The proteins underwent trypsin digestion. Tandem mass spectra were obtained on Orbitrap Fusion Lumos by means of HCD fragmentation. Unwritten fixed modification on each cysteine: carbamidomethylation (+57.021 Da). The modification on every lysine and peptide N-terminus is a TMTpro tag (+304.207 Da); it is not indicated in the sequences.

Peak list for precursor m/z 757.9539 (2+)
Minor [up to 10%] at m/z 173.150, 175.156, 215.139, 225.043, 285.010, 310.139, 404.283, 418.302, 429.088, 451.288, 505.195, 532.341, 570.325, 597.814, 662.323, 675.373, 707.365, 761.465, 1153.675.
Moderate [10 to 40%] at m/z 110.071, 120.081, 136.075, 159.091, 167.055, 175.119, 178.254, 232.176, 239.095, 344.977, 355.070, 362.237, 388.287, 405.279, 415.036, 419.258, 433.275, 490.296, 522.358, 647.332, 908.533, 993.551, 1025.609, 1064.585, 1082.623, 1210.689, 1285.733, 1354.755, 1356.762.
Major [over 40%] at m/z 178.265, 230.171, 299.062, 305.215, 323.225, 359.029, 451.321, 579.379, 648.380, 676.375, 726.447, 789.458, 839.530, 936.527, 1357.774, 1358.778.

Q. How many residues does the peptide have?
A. Length: 9 residues.

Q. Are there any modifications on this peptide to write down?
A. No modification to report.

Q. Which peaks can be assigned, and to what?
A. 120.08 Imm-F; 159.09 Imm-W; 305.22 cleaved tag; 362.24 b1; 405.28 a2; 433.28 b2; 451.32 y1; 490.30 b3; 522.36 y2; 579.38 y3; 648.38 a4; 676.38 b4; 726.45 y4; 761.47 a5; 789.46 b5; 839.53 y5; 908.53 a6; 936.53 b6; 993.55 b7; 1025.61 y6; 1064.59 b8; 1082.62 y7; 1153.68 y8

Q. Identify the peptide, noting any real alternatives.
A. GAGWLFGAK
Match probability: 99%
Alternatives: none found

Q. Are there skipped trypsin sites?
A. None.

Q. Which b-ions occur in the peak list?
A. b1, b2, b3, b4, b5, b6, b7 and b8.